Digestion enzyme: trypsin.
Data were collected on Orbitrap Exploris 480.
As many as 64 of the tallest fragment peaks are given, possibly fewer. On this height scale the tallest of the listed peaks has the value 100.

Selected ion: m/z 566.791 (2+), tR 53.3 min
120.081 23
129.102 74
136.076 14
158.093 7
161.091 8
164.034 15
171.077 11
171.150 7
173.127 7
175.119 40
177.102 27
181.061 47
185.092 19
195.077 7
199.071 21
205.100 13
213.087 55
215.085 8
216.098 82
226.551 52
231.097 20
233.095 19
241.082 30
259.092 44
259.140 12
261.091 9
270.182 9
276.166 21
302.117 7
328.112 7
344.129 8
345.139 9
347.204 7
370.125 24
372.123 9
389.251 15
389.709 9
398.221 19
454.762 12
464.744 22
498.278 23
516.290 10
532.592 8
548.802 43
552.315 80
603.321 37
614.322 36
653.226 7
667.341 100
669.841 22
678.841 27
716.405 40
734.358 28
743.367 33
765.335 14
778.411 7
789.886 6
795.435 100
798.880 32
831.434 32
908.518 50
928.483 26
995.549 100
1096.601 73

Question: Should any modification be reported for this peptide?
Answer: No, none to report.

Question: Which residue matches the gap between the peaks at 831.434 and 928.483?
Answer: The gap comes to 97.049. The residue that fits is proline (P), residue mass 97.053.

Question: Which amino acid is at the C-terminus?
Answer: R (arginine).

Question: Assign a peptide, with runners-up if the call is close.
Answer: GFPDLSANGVR
Confidence: firm, 99%

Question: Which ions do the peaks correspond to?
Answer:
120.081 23 imm F
129.102 74 unassigned
136.076 14 unassigned
158.093 7 y1-NH3
161.091 8 unassigned
164.034 15 unassigned
171.077 11 unassigned
171.150 7 unassigned
173.127 7 unassigned
175.119 40 y1
177.102 27 a2
181.061 47 unassigned
185.092 19 unassigned
195.077 7 unassigned
199.071 21 unassigned
205.100 13 b2
213.087 55 unassigned
215.085 8 unassigned
216.098 82 unassigned
226.551 52 unassigned
231.097 20 unassigned
233.095 19 unassigned
241.082 30 unassigned
259.092 44 unassigned
259.140 12 unassigned
261.091 9 unassigned
270.182 9 unassigned
276.166 21 unassigned
302.117 7 unassigned
328.112 7 unassigned
344.129 8 unassigned
345.139 9 unassigned
347.204 7 unassigned
370.125 24 unassigned
372.123 9 unassigned
389.251 15 unassigned
389.709 9 unassigned
398.221 19 unassigned
454.762 12 unassigned
464.744 22 y9++
498.278 23 unassigned
516.290 10 y5
532.592 8 unassigned
548.802 43 unassigned
552.315 80 unassigned
603.321 37 y6
614.322 36 unassigned
653.226 7 unassigned
667.341 100 unassigned
669.841 22 unassigned
678.841 27 unassigned
716.405 40 y7
734.358 28 unassigned
743.367 33 unassigned
765.335 14 unassigned
778.411 7 unassigned
789.886 6 unassigned
795.435 100 unassigned
798.880 32 unassigned
831.434 32 y8
908.518 50 unassigned
928.483 26 y9
995.549 100 unassigned
1096.601 73 unassigned
Probable second peptide in the scan: SQEEMTSLKDYITR, 3+, precursor 567.61. Ions: b2 = 216.098; y2 = 276.166; b3 = 345.139; y3 = 389.251; y4 = 552.315; y5 = 667.341; y6 = 795.435; y7 = 908.518; y8 = 995.549; y9 = 1096.601